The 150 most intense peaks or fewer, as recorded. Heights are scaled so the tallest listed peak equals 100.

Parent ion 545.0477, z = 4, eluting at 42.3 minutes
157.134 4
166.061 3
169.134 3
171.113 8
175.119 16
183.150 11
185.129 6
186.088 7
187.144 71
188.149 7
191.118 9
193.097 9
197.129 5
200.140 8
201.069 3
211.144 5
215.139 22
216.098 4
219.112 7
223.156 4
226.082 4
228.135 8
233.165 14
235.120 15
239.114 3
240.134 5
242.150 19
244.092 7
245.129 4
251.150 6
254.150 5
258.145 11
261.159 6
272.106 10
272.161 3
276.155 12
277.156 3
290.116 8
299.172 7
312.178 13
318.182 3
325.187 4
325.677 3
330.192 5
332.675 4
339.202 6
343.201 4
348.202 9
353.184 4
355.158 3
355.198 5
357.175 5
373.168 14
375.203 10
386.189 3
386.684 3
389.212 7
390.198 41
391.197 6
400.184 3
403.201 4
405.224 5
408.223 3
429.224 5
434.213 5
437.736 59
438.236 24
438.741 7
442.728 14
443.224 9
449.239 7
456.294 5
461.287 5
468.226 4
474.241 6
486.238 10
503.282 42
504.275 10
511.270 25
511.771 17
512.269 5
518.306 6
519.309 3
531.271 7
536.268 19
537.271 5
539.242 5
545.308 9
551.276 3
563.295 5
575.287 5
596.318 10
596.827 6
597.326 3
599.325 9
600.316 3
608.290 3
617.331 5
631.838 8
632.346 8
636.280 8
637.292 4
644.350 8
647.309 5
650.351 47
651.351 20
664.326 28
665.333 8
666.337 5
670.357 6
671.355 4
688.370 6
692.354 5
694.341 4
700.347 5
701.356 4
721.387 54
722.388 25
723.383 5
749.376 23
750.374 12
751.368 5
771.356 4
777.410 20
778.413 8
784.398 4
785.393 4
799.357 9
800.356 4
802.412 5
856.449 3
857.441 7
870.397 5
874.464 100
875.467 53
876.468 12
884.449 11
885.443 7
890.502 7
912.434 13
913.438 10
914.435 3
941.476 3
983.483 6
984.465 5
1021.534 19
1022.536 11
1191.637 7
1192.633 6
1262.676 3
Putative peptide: TIMSALANLAGLFPLQSHHR (very high)
Modifications: none
Formula: C97H157N29O26S
Precursor mass error: +1.9 ppm
Intensity explained: 54%
Bond coverage: 14 of 19
Residues whose order the peaks leave open: T1-I2, M3-L6, G11-L12
Ion assignments: AL-CO internal (157.134); GL internal (171.113); y_1 (175.119); PL-CO internal (183.150); AL internal (185.129); AN internal (186.088); a_2 (187.144); a_2 13C (188.149); b_2-H2O (197.129); NL-CO internal (200.140); PL internal (211.144); b_2 (215.139); QS internal (216.098); NL internal (228.135); LF-CO internal (233.165); LQ internal (242.150); FP internal (245.129); SAL-H2O internal (254.150); LF internal (261.159); MSA-H2O internal (272.106); SAL internal (272.161); MSA internal (290.116); LAN internal (299.172); y_2 (312.178); a_3 (318.182); PLQ internal (339.202); y_6²⁺ (389.212); IMSA internal (403.201); y_7-NH3²⁺ (429.224); y_7²⁺ (437.736); y_7²⁺ 13C (438.236); y_7²⁺ 13C2 (438.741); y_3 (449.239); b_5-H2O (486.238); y_8²⁺ (511.270); y_8²⁺ 13C (511.771); y_8²⁺ 13C2 (512.269); y_4 (536.268); y_4 13C (537.271); PLQSH internal (563.295); y_10²⁺ (596.318); b_6-H2O (599.325); b_6 (617.331); y_11²⁺ (631.838); y_5 (664.326); y_5 13C (665.333); y_5 13C2 (666.337); b_7-H2O (670.357); b_7-H2O 13C (671.355); b_7 (688.370); PLQSHH internal (700.347); PLQSHH internal 13C (701.356); y_6 (777.410); y_6 13C (778.413); b_8-H2O (784.398); b_8-NH3 (785.393); b_8 (802.412); y_7-H2O (856.449); y_7-NH3 (857.441); y_7 (874.464); y_7 13C (875.467); y_7 13C2 (876.468); y_8 (1021.534); y_8 13C (1022.536); y_10 (1191.637); y_10 13C (1192.633); y_11 (1262.676)

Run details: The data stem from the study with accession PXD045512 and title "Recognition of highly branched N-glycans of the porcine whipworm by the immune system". The sample comes from Trichuris suis. SDS-PAGE band excised, reduced, alkylated, in-gel trypsin digestion; nano-LC on Acclaim PepMap C18 (25 cm) with acetonitrile/formic acid gradient; Q Exactive HF Orbitrap, positive mode, top-10 HCD data-dependent acquisition. Proteins were cut into peptides with trypsin.